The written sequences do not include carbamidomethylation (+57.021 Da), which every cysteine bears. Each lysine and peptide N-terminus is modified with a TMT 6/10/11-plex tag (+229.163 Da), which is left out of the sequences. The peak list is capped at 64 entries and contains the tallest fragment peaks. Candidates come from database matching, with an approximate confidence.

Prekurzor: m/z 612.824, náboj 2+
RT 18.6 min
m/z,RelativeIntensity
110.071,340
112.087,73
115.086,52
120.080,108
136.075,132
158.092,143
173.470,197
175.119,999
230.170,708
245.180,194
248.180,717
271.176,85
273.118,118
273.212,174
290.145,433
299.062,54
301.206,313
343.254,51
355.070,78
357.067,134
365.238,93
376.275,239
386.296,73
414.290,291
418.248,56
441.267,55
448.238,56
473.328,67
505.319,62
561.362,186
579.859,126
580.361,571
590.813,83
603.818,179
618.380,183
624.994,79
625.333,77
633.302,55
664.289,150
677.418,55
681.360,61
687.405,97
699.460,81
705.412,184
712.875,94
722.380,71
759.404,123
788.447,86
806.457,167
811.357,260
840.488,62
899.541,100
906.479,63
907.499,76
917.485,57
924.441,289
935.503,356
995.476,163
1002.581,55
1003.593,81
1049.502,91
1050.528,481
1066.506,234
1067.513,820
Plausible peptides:
1. ALFGSTEDR: almost certain, 99%
Modified residues: only the fixed ones
Theoretical neutral mass: 1223.6349 Da
Intensity explained: 51%
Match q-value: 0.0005
Protein's organism: Chaetomium thermophilum
Order not fixed by the main ion series: none
Ions assigned: immonium R-NH3 = 112.087; immonium F = 120.080; y1-NH3 = 158.092; y1 = 175.119; tag ion = 230.170; y2-NH3 = 273.118; a1 = 273.212; y2 = 290.145; b1 = 301.206; a2 = 386.296; b2 = 414.290; b3 = 561.362; p-H2O 2+ = 603.818; b4 = 618.380; y6 = 664.289; a5 = 677.418; b5-H2O = 687.405; b5 = 705.412; b6-H2O = 788.447; b6 = 806.457; y7 = 811.357; b7-H2O = 917.485; y8 = 924.441; b7 = 935.503; b8 = 1050.528

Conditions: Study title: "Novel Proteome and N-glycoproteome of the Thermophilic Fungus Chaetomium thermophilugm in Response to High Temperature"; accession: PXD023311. The analysed material came from Thermochaetoides thermophila. Experimental condition: strain: CGMCC 3.17990; material: mycelium; medium: CCM medium; time: 3 days growth; temperature: 30, 50 and 55 °C mixed in one TMT set; fraction: 16. Proteins were subjected to digestion with trypsin. Spectra were recorded on Q Exactive Plus using HCD fragmentation.